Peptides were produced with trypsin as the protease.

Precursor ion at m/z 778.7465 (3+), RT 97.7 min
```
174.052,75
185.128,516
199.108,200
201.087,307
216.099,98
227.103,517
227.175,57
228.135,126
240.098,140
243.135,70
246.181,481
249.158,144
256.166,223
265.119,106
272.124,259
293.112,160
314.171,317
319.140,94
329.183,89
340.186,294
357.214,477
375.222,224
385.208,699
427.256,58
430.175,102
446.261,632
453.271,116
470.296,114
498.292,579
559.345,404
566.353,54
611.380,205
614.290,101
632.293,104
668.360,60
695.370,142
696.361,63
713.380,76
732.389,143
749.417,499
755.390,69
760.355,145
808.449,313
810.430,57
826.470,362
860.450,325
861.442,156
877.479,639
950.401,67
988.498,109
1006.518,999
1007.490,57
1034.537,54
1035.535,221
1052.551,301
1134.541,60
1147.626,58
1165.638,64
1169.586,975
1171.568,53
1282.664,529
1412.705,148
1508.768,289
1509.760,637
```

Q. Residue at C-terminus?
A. Lysine, i.e. K.

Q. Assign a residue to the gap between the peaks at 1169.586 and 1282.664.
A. For a gap of 113.078, the match is leucine or isoleucine (L/I), with residue mass 113.084.

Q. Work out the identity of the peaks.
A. y(2) +VK at 246.18; y(3) +E at 375.22; y(4) +A at 446.26; y(5) +L at 559.35; y(6) +W[Trp->Kynurenin] at 749.42; y(7) +Q at 877.48; y(8) +E at 1006.52; y(9) +Y at 1169.59; y(10) +L at 1282.66; y(12) +PE at 1508.77; b(2) +IA at 185.13; b(3) +A at 256.17; b(4) +E at 385.21; b(5) +I at 498.29; b(6) +L at 611.38; b(8) +NT at 826.47; b(10) +PE at 1052.55; b(11) +L at 1165.64; y(3)-H2O at 357.21; y(6)-NH3 at 732.39; y(7)-NH3 at 860.45; y(8)-H2O at 988.50; b(8)-H2O at 808.45; b(10)-NH3 at 1035.54; b(11)-H2O at 1147.63; a(5) at 470.30; internal TP at 199.11; internal AE at 201.09; internal NT at 216.10; internal PE at 227.10; internal IL at 227.18; internal LN at 228.14; internal EI at 243.14; internal YE-CO at 265.12; internal AAE at 272.12; internal YE at 293.11; internal AEI at 314.17; internal QW[Trp->Kynurenin] at 319.14; internal LNT at 329.18; internal PEL at 340.19; internal AEIL at 427.26; internal PELYE at 632.29; internal PELYEQ at 760.36

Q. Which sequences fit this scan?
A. IAAEILNTPELYEQW[Trp->Kynurenin]LAEVK
ID confidence: strong

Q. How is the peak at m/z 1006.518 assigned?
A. m/z 1006.518 is y(8): the last 8 residues (EQWLAEVK), charge 1+.